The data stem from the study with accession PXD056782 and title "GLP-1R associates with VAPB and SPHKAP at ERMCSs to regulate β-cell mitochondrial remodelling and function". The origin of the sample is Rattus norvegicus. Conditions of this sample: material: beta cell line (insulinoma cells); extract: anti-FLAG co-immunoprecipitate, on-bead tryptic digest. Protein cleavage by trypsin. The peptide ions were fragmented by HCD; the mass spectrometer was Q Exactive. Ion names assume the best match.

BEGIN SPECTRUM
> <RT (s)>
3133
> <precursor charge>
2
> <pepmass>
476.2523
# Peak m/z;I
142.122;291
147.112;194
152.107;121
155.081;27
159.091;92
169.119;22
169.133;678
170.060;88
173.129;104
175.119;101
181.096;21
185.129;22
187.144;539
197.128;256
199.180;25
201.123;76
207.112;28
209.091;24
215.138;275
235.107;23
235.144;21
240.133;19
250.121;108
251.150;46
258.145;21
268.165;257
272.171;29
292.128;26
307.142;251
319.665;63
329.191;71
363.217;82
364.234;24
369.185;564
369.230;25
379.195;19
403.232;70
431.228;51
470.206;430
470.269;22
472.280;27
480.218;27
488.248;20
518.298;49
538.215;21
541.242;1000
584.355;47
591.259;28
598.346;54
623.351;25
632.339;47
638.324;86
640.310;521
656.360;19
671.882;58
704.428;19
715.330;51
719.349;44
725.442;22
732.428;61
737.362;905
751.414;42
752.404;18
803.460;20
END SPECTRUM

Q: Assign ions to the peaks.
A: y1 147.112, y2 250.121, y3 307.142, y4 470.206, y5 541.242, y6 640.310, y7 737.362, y7(2+) 369.185, b2 215.138, b2-18 197.128, a2 187.144, AY-28 internal 207.112, AY internal 235.107, PVA internal 268.165, AYG internal 292.128, PVAY internal 431.228, PVAYG internal 488.248, PVAYGC internal 591.259

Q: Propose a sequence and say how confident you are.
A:
1. LTPVAYGCK (99%)

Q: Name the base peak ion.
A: That peak, m/z 541.242, is y5: the last 5 residues (AYGCK), charge 1+.

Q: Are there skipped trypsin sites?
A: No missed sites.

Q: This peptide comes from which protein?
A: 6-phosphofructo-2-kinase/fructose-2,6-bisphosphatase 2 (Pfkfb2, Q9JJH5), residues 426 to 434; it is shared, with other genes numbering 1.